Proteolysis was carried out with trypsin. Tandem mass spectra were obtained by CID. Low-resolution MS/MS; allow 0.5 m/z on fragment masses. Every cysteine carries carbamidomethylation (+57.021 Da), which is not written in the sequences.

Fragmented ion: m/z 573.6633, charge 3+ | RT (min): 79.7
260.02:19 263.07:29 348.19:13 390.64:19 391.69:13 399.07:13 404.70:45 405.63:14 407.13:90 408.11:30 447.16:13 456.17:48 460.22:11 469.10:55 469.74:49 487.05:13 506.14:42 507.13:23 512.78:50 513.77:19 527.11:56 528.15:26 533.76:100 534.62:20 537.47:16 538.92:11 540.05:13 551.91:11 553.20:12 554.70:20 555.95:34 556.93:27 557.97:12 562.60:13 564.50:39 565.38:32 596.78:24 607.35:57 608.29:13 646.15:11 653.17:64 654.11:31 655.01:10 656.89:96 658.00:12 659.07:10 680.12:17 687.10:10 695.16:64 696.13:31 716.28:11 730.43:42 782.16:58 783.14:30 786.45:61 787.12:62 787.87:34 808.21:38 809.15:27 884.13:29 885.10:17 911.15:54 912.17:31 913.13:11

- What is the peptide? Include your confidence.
  KIGDIPAIEEFVFLK
Match confidence: firm

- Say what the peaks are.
  533.76 (b10(2+)), 656.89 (b12(2+)), 407.13 (y3), 653.17 (y5), 695.16 (b7), 782.16 (y6), 607.35 (b11(2+)), 527.11 (b5), 469.10 (b9(2+)), 911.15 (y7), 512.78 (y8(2+)), 456.17 (y7(2+)), 404.70 (b8(2+)), 506.14 (y4), 730.43 (b13(2+)), 808.21 (b8), 912.17 (y7 13C), 654.11 (y5 13C), 696.13 (b7 13C), 783.14 (y6 13C), 408.11 (y3 13C), 528.15 (b5 13C), 596.78 (y10(2+)), 260.02 (y2), 348.19 (b7(2+)), 460.22 (b9-18(2+))

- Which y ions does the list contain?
  y2, y3, y4, y5, y6, y7, y8 and y10.